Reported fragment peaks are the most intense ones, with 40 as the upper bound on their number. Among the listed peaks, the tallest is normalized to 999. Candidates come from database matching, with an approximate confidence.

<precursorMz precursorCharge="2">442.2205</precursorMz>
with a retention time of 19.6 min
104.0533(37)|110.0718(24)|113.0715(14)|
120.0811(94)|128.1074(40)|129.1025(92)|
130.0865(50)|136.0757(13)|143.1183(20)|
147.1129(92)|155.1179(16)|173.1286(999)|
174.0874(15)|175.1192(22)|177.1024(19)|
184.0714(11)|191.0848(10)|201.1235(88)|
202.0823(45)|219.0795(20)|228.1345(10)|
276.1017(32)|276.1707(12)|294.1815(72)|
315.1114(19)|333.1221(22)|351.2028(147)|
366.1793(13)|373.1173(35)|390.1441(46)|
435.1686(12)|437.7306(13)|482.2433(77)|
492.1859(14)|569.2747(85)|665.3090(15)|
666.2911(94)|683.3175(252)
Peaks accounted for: 173.1286 [a2]; 683.3175 [y6]; 351.2028 [y3]; 120.0811 [immonium F]; 666.2911 [y6-NH3]; 129.1025 [y1-H2O]; 147.1129 [y1]; 201.1235 [b2]; 569.2747 [y5]; 482.2433 [y4]; 294.1815 [y2]; 130.0865 [y1-NH3]; 390.1441 [internal-NSMG]; 202.0823 [internal-NS]; 104.0533 [immonium M]; 276.1017 [internal-SMG]; 333.1221 [internal-NSM]; 219.0795 [internal-SM]; 315.1114 [internal-NSM-H2O]; 174.0874 [internal-NS-CO]; 665.3090 [y6-H2O]; 276.1707 [y2-H2O]; 184.0714 [internal-NS-H2O]; 191.0848 [internal-SM-CO]; 228.1345 [internal-LN]
Ranked matches:
  SLNSMGFK [0.99]
Mods: none | Elemental formula: C38H62N10O12S | Share of listed intensity explained: 91% | Observed mass: 882.426 Da

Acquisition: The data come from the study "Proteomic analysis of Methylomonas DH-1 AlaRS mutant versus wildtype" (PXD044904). The sample under study is from Methylomonas sp. Cell lysate proteins (100 µg) in TEAB reduced with DTT, alkylated with IAA, trypsin-digested, desalted on Oasis HLB; nanoLC on PepMap C18 50 cm, 130 min gradient; Q Exactive Plus positive mode, data-dependent top 12. The protein sample was treated with trypsin for digestion. MS instrument: Q Exactive Plus | fragmentation: HCD.